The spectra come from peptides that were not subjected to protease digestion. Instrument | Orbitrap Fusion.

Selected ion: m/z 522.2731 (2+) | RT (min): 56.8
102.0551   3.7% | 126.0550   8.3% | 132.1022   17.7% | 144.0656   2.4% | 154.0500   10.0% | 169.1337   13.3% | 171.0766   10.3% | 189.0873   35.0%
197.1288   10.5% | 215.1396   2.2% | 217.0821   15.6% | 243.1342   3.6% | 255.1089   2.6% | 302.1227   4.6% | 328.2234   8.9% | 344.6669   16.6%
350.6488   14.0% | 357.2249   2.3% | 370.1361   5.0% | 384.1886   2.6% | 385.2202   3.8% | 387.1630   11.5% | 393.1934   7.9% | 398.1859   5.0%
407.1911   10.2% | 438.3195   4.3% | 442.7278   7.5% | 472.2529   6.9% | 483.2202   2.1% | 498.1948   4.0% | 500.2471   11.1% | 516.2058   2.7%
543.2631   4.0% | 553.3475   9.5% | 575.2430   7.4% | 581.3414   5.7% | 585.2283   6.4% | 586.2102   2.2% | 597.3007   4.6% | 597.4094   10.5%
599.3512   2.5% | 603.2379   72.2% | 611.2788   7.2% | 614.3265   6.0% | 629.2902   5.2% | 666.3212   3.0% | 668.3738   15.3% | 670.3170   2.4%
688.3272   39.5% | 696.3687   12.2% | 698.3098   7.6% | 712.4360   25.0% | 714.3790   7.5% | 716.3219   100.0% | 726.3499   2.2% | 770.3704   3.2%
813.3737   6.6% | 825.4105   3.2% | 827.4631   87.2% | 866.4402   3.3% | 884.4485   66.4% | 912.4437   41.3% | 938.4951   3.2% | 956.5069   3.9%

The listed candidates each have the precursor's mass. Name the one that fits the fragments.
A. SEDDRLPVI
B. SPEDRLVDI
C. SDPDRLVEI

Choice A (SEDDRLPVI). In terms of matched b and y ions, the counts are 13 for A, 3 for B and 3 for C.

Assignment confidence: 0.99
Fragment matches: 716.32 b6, 827.46 y7, 603.24 b5, 884.45 a8, 912.44 b8, 688.33 a6, 189.09 a2, 712.44 y6, 132.10 y1, 217.08 b2, 169.13 int PV-28, 387.16 int DDR, 500.25 int DDRL, 597.41 y5, 197.13 int PV, 407.19 b7^2, 328.22 y3, 698.31 b6-18, 575.24 a5, 813.37 b7, 585.23 b5-18, 398.19 b7-18^2, 302.12 b5^2, 956.51 y8, 385.22 int DRL, 102.06 immonium E, 938.50 y8-18, 516.21 int EDDR, 586.21 b5-17